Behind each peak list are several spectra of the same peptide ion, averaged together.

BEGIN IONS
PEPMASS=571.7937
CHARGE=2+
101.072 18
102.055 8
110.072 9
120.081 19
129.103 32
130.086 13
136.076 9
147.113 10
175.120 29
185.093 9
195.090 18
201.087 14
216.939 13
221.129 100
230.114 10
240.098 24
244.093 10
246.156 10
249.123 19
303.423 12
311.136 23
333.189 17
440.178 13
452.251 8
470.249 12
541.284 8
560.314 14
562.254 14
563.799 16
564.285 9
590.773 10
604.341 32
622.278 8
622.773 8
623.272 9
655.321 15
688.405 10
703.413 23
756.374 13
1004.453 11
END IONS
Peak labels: 175.120 (y1+), 246.156 (y2+), 604.341 (y5+), 703.413 (y6+), 452.251 (y8++), 240.098 (b2+), 311.136 (b3+), 440.178 (b4+), 622.278 (b6-H2O+), 623.272 (b6-NH3+), 101.072 (imm(Q)), 102.055 (imm(E))
Ranking:
1. Q(-17.03)QAEVTEKAR - 0.99
Modified residues: cyclisation to pyroglutamate on Q1; Molecular formula: C47H79N15O18; Calculated mass: 1141.5728 Da; Protein's organism: Escherichia coli; Order taken from the database: Q1-Q2, T6-K8

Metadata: Taxon: Escherichia coli. Fragmentation used: HCD.